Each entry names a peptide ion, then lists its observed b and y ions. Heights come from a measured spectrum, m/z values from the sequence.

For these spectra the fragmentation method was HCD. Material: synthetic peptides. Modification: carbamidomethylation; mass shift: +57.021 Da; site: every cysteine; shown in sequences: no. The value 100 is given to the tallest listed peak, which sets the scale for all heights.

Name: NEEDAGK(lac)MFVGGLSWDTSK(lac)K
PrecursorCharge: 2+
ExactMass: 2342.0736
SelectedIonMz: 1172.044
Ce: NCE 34
peaks:
  147.113: 6  # y1
  244.093: 45  # b2
  347.229: 31  # y2
  373.135: 21  # b3
  434.261: 25  # y3
  488.162: 23  # b4
  535.309: 53  # y4
  559.199: 11  # b5
  616.221: 9  # b6
  650.336: 40  # y5
  816.337: 14  # b7
  836.415: 25  # y6
  923.447: 49  # y7
  947.378: 6  # b8
  1036.531: 9  # y8
  1093.552: 22  # y9
  1094.446: 3  # b9
  1150.574: 100  # y10
  1193.514: 2  # b10
  1249.642: 43  # y11
  1396.711: 45  # y12
  1527.751: 39  # y13
  1727.867: 5  # y14
  1784.889: 9  # y15
  1855.926: 4  # y16

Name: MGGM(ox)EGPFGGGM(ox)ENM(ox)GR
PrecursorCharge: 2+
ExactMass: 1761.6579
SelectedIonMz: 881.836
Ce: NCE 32
peaks:
  175.119: 33  # y1
  189.069: 5  # b2
  232.140: 50  # y2
  246.091: 64  # b3
  379.176: 31  # y3
  393.126: 64  # b4
  493.219: 20  # y4
  522.169: 32  # b5
  579.190: 13  # b6
  592.745: 33  # y11++
  621.255: 28  # y12++
  622.261: 21  # y5
  676.243: 8  # b7
  769.297: 7  # y6
  816.316: 3  # y16++
  823.311: 10  # b8
  826.318: 2  # y7
  880.333: 9  # b9
  883.340: 43  # y8
  937.354: 7  # b10
  940.361: 100  # y9
  1087.430: 21  # y10
  1141.411: 3  # b12
  1184.482: 35  # y11
  1241.504: 38  # y12
  1270.454: 1  # b13
  1370.546: 11  # y13

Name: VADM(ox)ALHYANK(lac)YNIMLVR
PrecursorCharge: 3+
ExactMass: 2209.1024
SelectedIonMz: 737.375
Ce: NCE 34
peaks:
  171.113: 37  # b2
  175.119: 51  # y1
  274.187: 9  # y2
  286.140: 22  # b3
  387.271: 29  # y3
  518.312: 55  # y4
  617.296: 4  # b6
  631.396: 33  # y5
  651.811: 17  # b11++
  745.439: 100  # y6
  754.355: 21  # b7
  797.414: 14  # y12++
  908.502: 69  # y7
  917.419: 9  # b8
  962.992: 5  # y15++
  988.456: 12  # b9
  1020.506: 9  # y16++
  1056.024: 10  # y17++
  1102.499: 20  # b10
  1108.618: 10  # y8
  1222.661: 20  # y9
  1293.698: 29  # y10
  1302.615: 9  # b11
  1456.762: 32  # y11
  1593.821: 10  # y12

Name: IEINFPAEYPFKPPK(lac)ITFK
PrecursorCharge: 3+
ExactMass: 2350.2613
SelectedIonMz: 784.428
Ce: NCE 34
peaks:
  147.113: 24  # y1
  243.134: 98  # b2
  294.181: 15  # y2
  356.218: 5  # b3
  395.229: 22  # y3
  470.261: 4  # b4
  508.313: 15  # y4
  637.879: 5  # y10++
  719.411: 9  # y11++
  805.482: 9  # y6
  819.451: 5  # y13++
  867.977: 52  # y14++
  902.535: 100  # y7
  914.462: 19  # b8
  922.485: 6  # b15++
  941.511: 13  # y15++
  1030.630: 9  # y8
  1177.698: 6  # y9
  1274.751: 61  # y10
  1437.814: 12  # y11
  1637.894: 6  # y13
  1734.947: 5  # y14